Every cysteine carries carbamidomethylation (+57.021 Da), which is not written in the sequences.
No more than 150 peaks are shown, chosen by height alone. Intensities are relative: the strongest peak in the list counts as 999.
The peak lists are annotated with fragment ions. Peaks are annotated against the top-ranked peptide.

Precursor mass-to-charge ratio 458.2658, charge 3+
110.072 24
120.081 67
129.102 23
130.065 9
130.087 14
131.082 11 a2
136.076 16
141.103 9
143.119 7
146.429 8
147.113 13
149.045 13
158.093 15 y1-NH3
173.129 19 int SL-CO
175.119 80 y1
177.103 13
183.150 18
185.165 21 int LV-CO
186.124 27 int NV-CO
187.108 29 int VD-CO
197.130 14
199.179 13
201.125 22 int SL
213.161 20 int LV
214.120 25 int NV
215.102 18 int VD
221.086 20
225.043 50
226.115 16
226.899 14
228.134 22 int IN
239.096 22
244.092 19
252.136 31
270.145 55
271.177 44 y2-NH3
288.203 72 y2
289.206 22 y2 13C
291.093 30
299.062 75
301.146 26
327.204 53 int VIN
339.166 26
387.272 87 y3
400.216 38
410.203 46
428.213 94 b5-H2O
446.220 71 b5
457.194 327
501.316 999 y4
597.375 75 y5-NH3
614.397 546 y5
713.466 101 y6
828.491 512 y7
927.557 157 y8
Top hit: ASSSLVDVINVLR (0.99)
Theoretical neutral mass: 1371.7722 Da
Precursor error: +2.5 ppm
Explained intensity: 75%
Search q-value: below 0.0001
Precursor neutral mass: 1371.776 Da
Order not fixed by the main ion series: A1-L5

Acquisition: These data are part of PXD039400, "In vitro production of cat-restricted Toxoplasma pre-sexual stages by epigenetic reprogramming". Species in the dataset: Homo sapiens and Toxoplasma gondii RH. Recorded for this sample: strain: RH AP2XII-1 mAID / AP2XI-2 mAID; material: infected human foreskin fibroblast cells; genotype: AP2XII-1 and AP2XI-2 conditional double knockdown (auxin-inducible degron); treatment: indole-3-acetic acid (AP2 depletion); time: 48 h; medium: DMEM with 10% fetal bovine serum. Proteins were proteolysed with trypsin. Instrument used: Q Exactive HF.